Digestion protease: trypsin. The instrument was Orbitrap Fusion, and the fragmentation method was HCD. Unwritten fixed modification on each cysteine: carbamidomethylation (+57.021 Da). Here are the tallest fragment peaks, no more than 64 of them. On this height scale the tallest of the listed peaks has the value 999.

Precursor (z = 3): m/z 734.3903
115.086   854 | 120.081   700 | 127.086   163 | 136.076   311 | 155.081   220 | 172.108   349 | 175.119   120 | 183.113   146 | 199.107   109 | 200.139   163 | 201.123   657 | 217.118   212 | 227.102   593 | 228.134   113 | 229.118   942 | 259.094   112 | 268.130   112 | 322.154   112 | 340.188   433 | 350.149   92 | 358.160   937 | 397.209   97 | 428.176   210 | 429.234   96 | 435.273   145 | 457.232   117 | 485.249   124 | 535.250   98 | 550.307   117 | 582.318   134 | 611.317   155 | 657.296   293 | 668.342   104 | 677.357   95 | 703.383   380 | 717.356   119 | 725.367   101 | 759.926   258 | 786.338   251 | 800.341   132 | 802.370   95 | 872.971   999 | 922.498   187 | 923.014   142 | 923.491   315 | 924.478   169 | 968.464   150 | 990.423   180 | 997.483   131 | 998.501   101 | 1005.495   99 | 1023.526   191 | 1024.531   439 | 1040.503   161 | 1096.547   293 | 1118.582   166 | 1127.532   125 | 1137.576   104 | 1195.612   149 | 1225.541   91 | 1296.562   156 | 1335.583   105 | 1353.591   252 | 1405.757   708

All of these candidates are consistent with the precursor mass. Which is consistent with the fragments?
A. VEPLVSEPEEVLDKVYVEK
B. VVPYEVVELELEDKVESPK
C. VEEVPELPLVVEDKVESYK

Best fit: C

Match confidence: 0.99
Explained peaks: 136.076 = Imm-Y | 199.107 = y3^2 | 201.123 = a2 | 229.118 = b2 | 340.188 = int PEL | 358.160 = b3 | 397.209 = y3 | 429.234 = a4 | 457.232 = b4 | 703.383 = y12^2 | 759.926 = y13^2 | 872.971 = y15^2 | 922.498 = y16^2 | 997.483 = y8 | 1096.547 = y9 | 1195.612 = y10 | 1405.757 = y12